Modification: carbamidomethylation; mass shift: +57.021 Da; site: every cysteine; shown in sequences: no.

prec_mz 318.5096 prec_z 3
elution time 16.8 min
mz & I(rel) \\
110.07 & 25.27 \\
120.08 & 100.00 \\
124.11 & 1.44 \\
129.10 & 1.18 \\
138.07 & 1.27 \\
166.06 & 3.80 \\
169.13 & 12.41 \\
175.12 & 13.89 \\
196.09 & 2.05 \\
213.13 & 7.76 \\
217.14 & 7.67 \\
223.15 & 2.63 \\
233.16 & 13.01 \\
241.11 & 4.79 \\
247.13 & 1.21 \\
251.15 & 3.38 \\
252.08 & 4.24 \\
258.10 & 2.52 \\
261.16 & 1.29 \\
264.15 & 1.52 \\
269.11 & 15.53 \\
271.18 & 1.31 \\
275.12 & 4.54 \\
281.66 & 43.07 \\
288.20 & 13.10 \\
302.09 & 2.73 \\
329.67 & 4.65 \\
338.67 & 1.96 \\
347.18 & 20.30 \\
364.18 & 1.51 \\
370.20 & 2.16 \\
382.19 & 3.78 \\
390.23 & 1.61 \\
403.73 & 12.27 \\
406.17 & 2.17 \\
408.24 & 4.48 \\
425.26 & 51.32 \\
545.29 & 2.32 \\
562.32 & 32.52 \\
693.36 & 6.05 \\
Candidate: FLMHHLR
ID confidence: almost certain
Formula: C44H68N14O8S
Theoretical neutral mass: 952.5065 Da
Protein match: DDB1- and CUL4-associated factor 8 (DCAF8, Q5TAQ9)
Protein positions: 547-553
Species: Homo sapiens
Observed mass: 952.507 Da
Residues whose order the peaks leave open: none
What each peak is:
| m/z | ion |
|---|---|
| 110.07 | imm H |
| 120.08 | imm F |
| 175.12 | y1+ |
| 213.13 | y3++ |
| 223.15 | int HL-CO |
| 233.16 | a2+ |
| 241.11 | int MH-CO |
| 247.13 | int HH-CO |
| 251.15 | int HL |
| 261.16 | b2+ |
| 269.11 | int MH |
| 271.18 | y2-NH3+ |
| 275.12 | int HH |
| 281.66 | y4++ |
| 288.20 | y2+ |
| 338.67 | y5-NH3++ |
| 347.18 | y5++ |
| 382.19 | int LMH |
| 403.73 | y6++ |
| 406.17 | int MHH |
| 408.24 | y3-NH3+ |
| 425.26 | y3+ |
| 545.29 | y4-NH3+ |
| 562.32 | y4+ |
| 693.36 | y5+ |

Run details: The sample comes from Homo sapiens. The fragments were produced by HCD.